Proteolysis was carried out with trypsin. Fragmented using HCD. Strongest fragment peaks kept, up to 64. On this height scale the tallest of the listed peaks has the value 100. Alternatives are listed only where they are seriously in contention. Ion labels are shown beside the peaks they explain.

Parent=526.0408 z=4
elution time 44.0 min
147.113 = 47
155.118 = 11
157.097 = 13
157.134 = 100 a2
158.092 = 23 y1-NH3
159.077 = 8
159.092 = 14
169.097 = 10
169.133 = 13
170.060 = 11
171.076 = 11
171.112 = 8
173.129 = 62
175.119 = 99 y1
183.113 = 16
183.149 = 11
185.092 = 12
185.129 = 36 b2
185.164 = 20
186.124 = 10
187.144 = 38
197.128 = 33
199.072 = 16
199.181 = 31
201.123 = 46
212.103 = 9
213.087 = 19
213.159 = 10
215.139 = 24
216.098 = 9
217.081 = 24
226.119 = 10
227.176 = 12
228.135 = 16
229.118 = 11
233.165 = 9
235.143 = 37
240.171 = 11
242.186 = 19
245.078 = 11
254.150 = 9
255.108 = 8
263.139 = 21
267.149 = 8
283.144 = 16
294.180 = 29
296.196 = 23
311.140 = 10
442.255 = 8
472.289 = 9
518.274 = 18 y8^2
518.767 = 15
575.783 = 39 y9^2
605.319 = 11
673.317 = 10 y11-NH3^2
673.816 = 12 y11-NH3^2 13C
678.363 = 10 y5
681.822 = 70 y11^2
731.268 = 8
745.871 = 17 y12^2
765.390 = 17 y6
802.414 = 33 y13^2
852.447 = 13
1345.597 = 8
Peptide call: AILTVLKPDDRNSFNLER [favoured]
Observed mass: 2100.134 Da